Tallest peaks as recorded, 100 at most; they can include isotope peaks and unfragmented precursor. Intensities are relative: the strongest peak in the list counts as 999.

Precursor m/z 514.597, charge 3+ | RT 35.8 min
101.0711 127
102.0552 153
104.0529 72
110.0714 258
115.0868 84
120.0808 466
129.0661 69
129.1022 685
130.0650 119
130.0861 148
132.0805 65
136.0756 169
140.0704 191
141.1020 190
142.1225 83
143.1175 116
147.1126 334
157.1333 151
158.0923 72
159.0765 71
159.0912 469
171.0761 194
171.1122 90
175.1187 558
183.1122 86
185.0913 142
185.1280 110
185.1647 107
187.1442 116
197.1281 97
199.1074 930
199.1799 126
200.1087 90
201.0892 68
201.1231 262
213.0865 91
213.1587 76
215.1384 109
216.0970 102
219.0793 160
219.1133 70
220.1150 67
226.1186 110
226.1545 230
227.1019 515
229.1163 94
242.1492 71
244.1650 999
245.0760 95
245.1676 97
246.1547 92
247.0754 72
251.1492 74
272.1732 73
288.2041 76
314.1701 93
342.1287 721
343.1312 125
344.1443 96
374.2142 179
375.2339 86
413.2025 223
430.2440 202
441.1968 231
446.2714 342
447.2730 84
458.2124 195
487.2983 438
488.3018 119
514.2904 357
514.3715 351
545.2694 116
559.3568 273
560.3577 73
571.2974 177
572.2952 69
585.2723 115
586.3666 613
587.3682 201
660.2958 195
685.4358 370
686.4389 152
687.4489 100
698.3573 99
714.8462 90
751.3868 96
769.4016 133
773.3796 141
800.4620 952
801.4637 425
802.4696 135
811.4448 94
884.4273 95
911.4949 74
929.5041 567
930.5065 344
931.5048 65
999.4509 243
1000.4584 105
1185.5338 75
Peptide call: IWRDPTLDDWPK
Estimated probability: 99%
Mods: none | Neutral mass: 1540.769 Da
Peak annotations:
y1-H2O	129.1022
y1-NH3	130.0861
y1	147.1126
imm W	159.0912
y2-H2O	226.1545
y2	244.1650
y2 M+1	245.1676
a2	272.1732
y3	430.2440
y4	545.2694
b4	571.2974
b4 M+1	572.2952
y5	660.2958
y11++	714.8462
b6-H2O	751.3868
b6	769.4016
y6	773.3796

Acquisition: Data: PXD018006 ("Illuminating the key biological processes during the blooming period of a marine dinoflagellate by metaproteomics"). Sample: Prorocentrum donghaiense. Sample conditions: material: cells (field phytoplankton); setting: coastal sea, dinoflagellate bloom area; extract: tryptic peptides, high-pH reversed-phase fraction. Proteolytic enzyme: trypsin. MS instrument: Q Exactive HF | fragmentation: HCD.